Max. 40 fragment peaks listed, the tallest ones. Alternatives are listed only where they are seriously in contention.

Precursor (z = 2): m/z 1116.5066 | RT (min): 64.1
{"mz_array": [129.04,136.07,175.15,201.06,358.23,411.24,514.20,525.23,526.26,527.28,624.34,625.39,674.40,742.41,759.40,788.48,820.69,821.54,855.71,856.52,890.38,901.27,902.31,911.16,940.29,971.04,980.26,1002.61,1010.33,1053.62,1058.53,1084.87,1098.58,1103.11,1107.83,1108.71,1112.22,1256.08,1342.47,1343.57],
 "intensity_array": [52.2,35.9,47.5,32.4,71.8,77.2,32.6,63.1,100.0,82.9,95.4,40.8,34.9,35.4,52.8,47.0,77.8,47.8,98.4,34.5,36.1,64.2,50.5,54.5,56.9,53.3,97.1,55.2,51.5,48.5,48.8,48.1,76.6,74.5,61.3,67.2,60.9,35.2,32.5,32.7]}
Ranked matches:
1. SWHNVYCVINNQEMGFYK - 0.90
Precursor mass error: +2.6 ppm
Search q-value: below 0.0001
Protein's organism: Mus musculus
Measured neutral mass: 2230.999 Da
Stretches of unproven order: S1-W2, Y6-C7, V8-M14, G15-K18
Peaks accounted for: 129.04 [y(1)-H2O], 136.07 [Imm-Y], 411.24 [b(3)], 514.20 [y(4)], 525.23 [b(4)], 624.34 [b(5)], 625.39 [b(5) isotope], 890.38 [b(7)], 980.26 [y(16) 2+], 1107.83 [p-H2O 2+], 1342.47 [y(11)], 1343.57 [y(11) isotope]

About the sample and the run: Species sampled: Mus musculus. Nuclear extracts, anti-FLAG M2 magnetic bead IP, on-bead trypsin/LysC digestion, C18 StageTip desalting; nano-LC on 50 cm C18 column, 100 min gradient, Orbitrap Fusion with HCD fragmentation and ion trap MS2; label-free quantification. Conditions of this sample: strain: TX1072 female embryonic stem cell line or derived clone; material: embryonic stem cell nuclear extract; extract: anti-FLAG immunoprecipitation, on-bead digest. The protease used was trypsin. Instrument and fragmentation method: Orbitrap Fusion, HCD. Low-resolution MS/MS; allow 0.5 m/z on fragment masses.